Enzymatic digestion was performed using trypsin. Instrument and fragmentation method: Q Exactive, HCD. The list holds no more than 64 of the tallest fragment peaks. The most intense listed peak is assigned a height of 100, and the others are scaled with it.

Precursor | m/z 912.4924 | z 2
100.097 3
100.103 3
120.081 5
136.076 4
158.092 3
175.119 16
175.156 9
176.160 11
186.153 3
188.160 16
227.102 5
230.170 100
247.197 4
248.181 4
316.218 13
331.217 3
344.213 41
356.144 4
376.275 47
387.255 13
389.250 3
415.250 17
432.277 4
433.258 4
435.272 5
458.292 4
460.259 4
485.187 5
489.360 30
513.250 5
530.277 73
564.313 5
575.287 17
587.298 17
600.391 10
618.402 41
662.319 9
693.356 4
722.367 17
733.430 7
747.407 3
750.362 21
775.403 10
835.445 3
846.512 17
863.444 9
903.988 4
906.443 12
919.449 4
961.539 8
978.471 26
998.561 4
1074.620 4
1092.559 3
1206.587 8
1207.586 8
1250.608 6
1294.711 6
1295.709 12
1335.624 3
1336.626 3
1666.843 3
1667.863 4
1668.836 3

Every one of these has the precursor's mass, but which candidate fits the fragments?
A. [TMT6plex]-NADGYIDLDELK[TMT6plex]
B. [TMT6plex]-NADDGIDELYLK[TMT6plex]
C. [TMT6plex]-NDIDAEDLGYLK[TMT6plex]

Result: A, [TMT6plex]-NADGYIDLDELK[TMT6plex]. Number of matched b and y ions: 17 for A, 7 for B and 4 for C.

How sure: 0.99
Labelled peaks: immonium Y at 136.076, whole tag at 230.170, a1 at 316.218, b1 at 344.213, y1 at 376.275, a2 at 387.255, b2 at 415.250, y2 at 489.360, b3-17 at 513.250, b3 at 530.277, b4 at 587.298, y3-18 at 600.391, y3 at 618.402, a5 at 722.367, y4 at 733.430, b5 at 750.362, a6 at 835.445, y5 at 846.512, b6 at 863.444, y6 at 961.539, b7 at 978.471, y7 at 1074.620, b9 at 1206.587, b9 13C at 1207.586, y9 at 1294.711, b10 at 1335.624, b10 13C at 1336.626